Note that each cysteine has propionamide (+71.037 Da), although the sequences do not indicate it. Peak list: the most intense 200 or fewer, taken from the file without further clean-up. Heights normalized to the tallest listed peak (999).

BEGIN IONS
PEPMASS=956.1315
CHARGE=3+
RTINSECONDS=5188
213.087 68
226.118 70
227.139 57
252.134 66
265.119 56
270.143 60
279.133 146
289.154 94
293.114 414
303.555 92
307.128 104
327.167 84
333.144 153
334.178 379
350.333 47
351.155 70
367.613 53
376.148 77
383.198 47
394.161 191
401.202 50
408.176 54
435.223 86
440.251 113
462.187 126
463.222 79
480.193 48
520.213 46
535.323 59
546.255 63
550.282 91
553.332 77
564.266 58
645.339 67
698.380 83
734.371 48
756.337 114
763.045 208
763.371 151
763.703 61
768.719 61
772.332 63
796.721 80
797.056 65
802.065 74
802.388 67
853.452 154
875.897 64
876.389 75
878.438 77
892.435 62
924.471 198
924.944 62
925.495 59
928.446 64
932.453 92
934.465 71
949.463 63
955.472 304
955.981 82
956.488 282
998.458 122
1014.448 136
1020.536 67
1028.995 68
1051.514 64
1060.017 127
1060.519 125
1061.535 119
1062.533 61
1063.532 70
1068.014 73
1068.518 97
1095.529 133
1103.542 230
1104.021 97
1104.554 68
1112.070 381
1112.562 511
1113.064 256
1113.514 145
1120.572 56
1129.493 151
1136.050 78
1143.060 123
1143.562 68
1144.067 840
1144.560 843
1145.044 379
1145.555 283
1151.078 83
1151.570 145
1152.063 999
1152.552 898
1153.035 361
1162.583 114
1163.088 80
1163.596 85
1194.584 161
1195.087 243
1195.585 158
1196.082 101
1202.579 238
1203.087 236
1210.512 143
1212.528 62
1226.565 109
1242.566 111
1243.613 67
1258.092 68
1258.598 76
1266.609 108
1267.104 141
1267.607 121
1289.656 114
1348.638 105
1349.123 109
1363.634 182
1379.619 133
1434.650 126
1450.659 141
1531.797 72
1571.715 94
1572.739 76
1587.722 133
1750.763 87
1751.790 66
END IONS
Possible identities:
  GIYETPAGTILYHAHLDIEAFTM(diox)DR: 0.85
  anything else: 0.15
Modifications: dioxidation on M23 | Formula: C128H192N32O41S | Monoisotopic mass: 2865.3643 Da | Mass error: +2.9 ppm | Bond coverage: 16 of 24 | Protein: Argininosuccinate synthase (ASS1, P14568) | Residues: 280-304 | Neutral mass: 2865.373 Da
Labelled peaks: 351.155 y5 2+, 772.332 y6, 1014.448 y8, 1129.493 y9, 1242.566 y10, 1379.619 y11, 1450.659 y12, 1587.722 y13, 1750.763 y14, 875.897 y14 2+, 932.453 y15 2+, 1068.014 y18 2+, 1103.542 y19 2+, 1152.063 y20 2+, 1202.579 y21 2+, 1348.638 y23 2+, 334.178 b3, 463.222 b4, 564.266 b5, 1143.060 y20-H2O 2+, 1258.092 y22-H2O 2+, 546.255 b5-H2O, 435.223 a4, 226.118 int(PAG), 252.134 int(TPA-H2O), 270.143 int(TPA), 327.167 int(TPAG), 376.148 int(YET-H2O), 394.161 int(YET), 440.251 int(PAGTI), 553.332 int(PAGTIL), 1068.518 y18 2+ isotope, 1143.562 y20-H2O 2+ isotope, 1203.087 y21 2+ isotope, 1258.598 y22-H2O 2+ isotope

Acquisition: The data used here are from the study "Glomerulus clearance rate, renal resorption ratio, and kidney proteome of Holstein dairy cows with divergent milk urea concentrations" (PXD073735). Sampled organism(s): Bos taurus. Sample conditions: strain: German Holstein; material: kidney cortex and medulla; medium: total mixed ration, 15% crude protein. The protease used was trypsin. Mass spectrometer used: Q Exactive HF.